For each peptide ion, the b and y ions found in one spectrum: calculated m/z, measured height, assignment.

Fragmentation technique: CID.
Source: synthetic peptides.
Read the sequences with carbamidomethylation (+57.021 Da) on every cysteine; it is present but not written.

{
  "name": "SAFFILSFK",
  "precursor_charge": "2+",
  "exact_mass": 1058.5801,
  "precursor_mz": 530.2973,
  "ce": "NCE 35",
  "peakList": [[159.076,60,"b2"],[294.181,70,"y2"],[306.145,180,"b3"],[381.213,450,"y3"],[451.263,999,"y7(2+)"],[453.213,130,"b4"],[494.297,240,"y4"],[566.297,140,"b5"],[607.381,270,"y5"],[679.381,320,"b6"],[754.450,559,"y6"],[766.413,50,"b7"],[901.518,789,"y7"],[913.482,10,"b8"]]
}

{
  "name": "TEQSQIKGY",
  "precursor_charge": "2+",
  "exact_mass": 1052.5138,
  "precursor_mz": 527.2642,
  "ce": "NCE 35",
  "peakList": [[182.081,130,"y1"],[231.098,500,"b2"],[239.103,390,"y2"],[240.644,50,"y4(2+)"],[359.156,130,"b3"],[367.198,789,"y3"],[408.217,10,"b7(2+)"],[412.219,300,"y7(2+)"],[436.727,130,"b8(2+)"],[446.188,100,"b4"],[476.740,50,"y8(2+)"],[480.282,460,"y4"],[574.247,190,"b5"],[608.340,150,"y5"],[687.331,659,"b6"],[695.372,719,"y6"],[815.426,320,"b7"],[823.431,999,"y7"],[872.447,230,"b8"],[952.473,20,"y8"]]
}

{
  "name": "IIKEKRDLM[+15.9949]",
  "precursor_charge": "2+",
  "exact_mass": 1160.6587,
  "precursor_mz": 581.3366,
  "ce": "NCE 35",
  "peakList": [[166.053,14,"y1"],[227.175,58,"b2"],[279.137,116,"y2"],[355.270,29,"b3"],[394.164,29,"y3"],[442.272,72,"b7(2+)"],[468.253,999,"y7(2+)"],[484.313,217,"b4"],[498.814,463,"b8(2+)"],[524.795,304,"y8(2+)"],[550.265,622,"y4"],[612.408,14,"b5"],[678.360,290,"y5"],[768.509,29,"b6"],[807.403,362,"y6"],[883.536,174,"b7"],[935.498,290,"y7"],[996.620,72,"b8"]]
}

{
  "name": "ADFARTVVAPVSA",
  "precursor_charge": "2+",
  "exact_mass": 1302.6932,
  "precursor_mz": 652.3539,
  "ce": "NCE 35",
  "peakList": [[373.208,480,"y4"],[444.245,529,"y5"],[466.253,20,"b9(2+)"],[514.780,170,"b10(2+)"],[543.314,70,"y6"],[559.322,30,"y11(2+)"],[561.278,20,"b5"],[564.314,310,"b11(2+)"],[607.830,430,"b12(2+)"],[616.835,10,"y12(2+)"],[743.430,10,"y8"],[761.394,100,"b7"],[860.462,679,"b8"],[899.531,10,"y9"],[931.500,999,"b9"],[1127.621,110,"b11"]]
}

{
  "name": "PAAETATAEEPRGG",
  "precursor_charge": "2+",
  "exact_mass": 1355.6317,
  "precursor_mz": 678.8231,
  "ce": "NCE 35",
  "peakList": [[240.134,60,"b3"],[289.162,20,"y3"],[369.177,230,"b4"],[386.215,909,"y4"],[408.696,20,"y8(2+)"],[470.225,200,"b5"],[515.257,450,"y5"],[541.262,210,"b6"],[559.260,20,"y11(2+)"],[594.778,20,"y12(2+)"],[612.796,190,"b12(2+)"],[630.297,20,"y13(2+)"],[641.307,100,"b13(2+)"],[642.309,160,"b7"],[644.300,689,"y6"],[713.346,150,"b8"],[715.337,639,"y7"],[816.385,999,"y8"],[842.389,200,"b9"],[887.422,689,"y9"],[971.432,470,"b10"],[988.469,719,"y10"],[1117.512,210,"y11"],[1188.549,210,"y12"]]
}

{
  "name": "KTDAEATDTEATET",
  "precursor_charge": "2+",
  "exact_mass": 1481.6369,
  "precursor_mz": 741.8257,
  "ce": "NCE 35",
  "peakList": [[249.108,44,"y2"],[345.177,22,"b3"],[350.156,67,"y3"],[416.214,44,"b4"],[421.193,44,"y4"],[545.257,222,"b5"],[550.235,44,"y5"],[567.251,89,"b11(2+)"],[616.294,266,"b6"],[617.775,333,"b12(2+)"],[651.283,111,"y6"],[682.297,999,"b13(2+)"],[717.341,266,"b7"],[766.310,89,"y7"],[832.368,200,"b8"],[867.358,111,"y8"],[933.416,155,"b9"],[938.395,111,"y9"],[1062.459,355,"b10"],[1067.438,44,"y10"],[1133.496,599,"b11"],[1234.543,621,"b12"],[1363.586,22,"b13"]]
}

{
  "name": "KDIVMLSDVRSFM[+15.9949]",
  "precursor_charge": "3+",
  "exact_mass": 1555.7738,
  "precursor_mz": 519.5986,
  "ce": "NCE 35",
  "peakList": [[166.053,100,"y1"],[244.129,20,"b2"],[278.631,30,"y4(2+)"],[294.165,10,"b5(2+)"],[313.122,70,"y2"],[328.165,70,"y5(2+)"],[350.707,120,"b6(2+)"],[357.213,20,"b3"],[385.679,170,"y6(2+)"],[394.223,200,"b7(2+)"],[400.154,110,"y3"],[429.195,330,"y7(2+)"],[451.736,160,"b8(2+)"],[456.282,120,"b4"],[485.737,130,"y8(2+)"],[501.270,340,"b9(2+)"],[551.257,40,"y9(2+)"],[556.255,300,"y4"],[579.321,320,"b10(2+)"],[587.322,350,"b5"],[600.791,20,"y10(2+)"],[622.837,120,"b11(2+)"],[655.323,210,"y5"],[657.333,20,"y11(2+)"],[696.371,999,"b12(2+)"],[700.406,310,"b6"],[714.847,10,"y12(2+)"],[770.350,210,"y6"],[787.438,80,"b7"],[857.382,180,"y7"],[902.465,110,"b8"]]
}